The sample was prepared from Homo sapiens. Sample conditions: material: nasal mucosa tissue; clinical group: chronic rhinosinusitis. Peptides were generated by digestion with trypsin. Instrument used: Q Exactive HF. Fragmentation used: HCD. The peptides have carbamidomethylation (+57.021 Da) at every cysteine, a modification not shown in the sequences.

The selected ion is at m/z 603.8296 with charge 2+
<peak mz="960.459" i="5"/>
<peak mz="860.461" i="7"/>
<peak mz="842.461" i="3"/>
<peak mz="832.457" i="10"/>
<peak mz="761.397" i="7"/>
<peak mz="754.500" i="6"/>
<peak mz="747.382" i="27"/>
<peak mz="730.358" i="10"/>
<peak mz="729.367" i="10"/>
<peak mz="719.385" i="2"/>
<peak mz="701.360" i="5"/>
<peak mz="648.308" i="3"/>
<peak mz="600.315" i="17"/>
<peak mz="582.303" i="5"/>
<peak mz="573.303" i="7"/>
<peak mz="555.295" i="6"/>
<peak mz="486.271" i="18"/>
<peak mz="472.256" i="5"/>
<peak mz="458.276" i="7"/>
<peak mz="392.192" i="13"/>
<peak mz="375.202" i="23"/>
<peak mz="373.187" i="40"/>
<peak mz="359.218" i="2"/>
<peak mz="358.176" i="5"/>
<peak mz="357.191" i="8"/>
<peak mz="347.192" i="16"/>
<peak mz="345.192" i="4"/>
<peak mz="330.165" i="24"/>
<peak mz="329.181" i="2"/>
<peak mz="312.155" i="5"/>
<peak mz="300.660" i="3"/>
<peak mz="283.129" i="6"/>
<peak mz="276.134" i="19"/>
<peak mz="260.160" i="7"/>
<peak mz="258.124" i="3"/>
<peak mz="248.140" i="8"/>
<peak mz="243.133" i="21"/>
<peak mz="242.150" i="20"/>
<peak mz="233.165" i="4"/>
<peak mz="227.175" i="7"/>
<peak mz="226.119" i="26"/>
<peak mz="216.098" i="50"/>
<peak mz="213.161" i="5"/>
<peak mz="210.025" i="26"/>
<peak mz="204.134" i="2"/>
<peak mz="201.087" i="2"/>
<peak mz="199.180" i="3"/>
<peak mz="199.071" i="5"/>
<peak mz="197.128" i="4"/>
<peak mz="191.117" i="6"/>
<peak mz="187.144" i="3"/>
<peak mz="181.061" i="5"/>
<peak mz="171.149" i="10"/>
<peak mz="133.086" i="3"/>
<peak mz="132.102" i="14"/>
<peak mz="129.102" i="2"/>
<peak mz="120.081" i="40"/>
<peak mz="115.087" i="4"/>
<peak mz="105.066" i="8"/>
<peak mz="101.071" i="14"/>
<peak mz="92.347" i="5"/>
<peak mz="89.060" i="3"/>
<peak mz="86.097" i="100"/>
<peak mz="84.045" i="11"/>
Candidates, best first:
1. QFVPQFISQL, firm, 99%
Mods: none
Monoisotopic mass: 1205.6445 Da
Precursor mass error: +0.2 ppm
Protein match: Collagen alpha-2(VI) chain (COL6A2, P12110)
Location: 72-81
Organism: Homo sapiens
Peptide ends: one end was not made by the enzyme
Order not shown by the fragments: Q1-F2
Annotated peaks:
| m/z | ion |
|---|---|
| 132.10 | y1 |
| 260.16 | y2 |
| 347.19 | y3 |
| 832.46 | y7 |
| 276.13 | b2 |
| 375.20 | b3 |
| 472.26 | b4 |
| 600.32 | b5 |
| 747.38 | b6 |
| 860.46 | b7 |
| 242.15 | y2-H2O |
| 243.13 | y2-NH3 |
| 329.18 | y3-H2O |
| 330.17 | y3-NH3 |
| 258.12 | b2-H2O |
| 357.19 | b3-H2O |
| 358.18 | b3-NH3 |
| 582.30 | b5-H2O |
| 729.37 | b6-H2O |
| 730.36 | b6-NH3 |
| 842.46 | b7-H2O |
| 101.07 | a1 |
| 248.14 | a2 |
| 719.39 | a6 |
| 197.13 | internal VP |
| 216.10 | internal SQ |
| 226.12 | internal PQ |
| 373.19 | internal PQF |
| 486.27 | internal PQFI |
| 573.30 | internal PQFIS |
| 701.36 | internal PQFISQ |
| 84.05 | immonium Q-NH3 |
| 86.10 | immonium L/I |
| 120.08 | immonium F |